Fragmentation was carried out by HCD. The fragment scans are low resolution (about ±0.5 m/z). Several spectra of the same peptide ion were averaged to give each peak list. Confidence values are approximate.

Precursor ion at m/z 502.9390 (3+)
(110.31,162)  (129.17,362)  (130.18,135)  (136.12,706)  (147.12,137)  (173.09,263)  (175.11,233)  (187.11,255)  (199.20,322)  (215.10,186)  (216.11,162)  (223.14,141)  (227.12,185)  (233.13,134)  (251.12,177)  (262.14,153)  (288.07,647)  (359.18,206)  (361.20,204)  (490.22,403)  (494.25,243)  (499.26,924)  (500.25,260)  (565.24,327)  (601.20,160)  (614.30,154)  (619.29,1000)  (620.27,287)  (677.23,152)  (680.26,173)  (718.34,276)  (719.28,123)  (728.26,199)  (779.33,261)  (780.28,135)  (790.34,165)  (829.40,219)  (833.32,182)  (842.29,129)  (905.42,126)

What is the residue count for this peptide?
The peptide is 13 residues long.

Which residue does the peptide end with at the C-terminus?
R, that is, arginine.

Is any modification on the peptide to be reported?
Modifications to report: none.

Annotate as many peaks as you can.
y1 +R: 175.11
y2 +L: 288.07
y4 +PN: 499.26
y5 +D: 614.30
y7 +SK: 829.40
b2 +HL: 251.12
b4 +EN: 494.25
b5 +A: 565.24
b2-H2O: 233.13
a2: 223.14
y4 iso1: 500.25

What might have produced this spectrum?
HLENAISKDPNLR
Estimated confidence: high

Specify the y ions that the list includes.
y1, y2, y4, y5 and y7.

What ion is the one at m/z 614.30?
Ion: y5. m/z: 614.30. Corresponds to the last 5 residues (DPNLR), charge 1+.

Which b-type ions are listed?
b2, b4 and b5.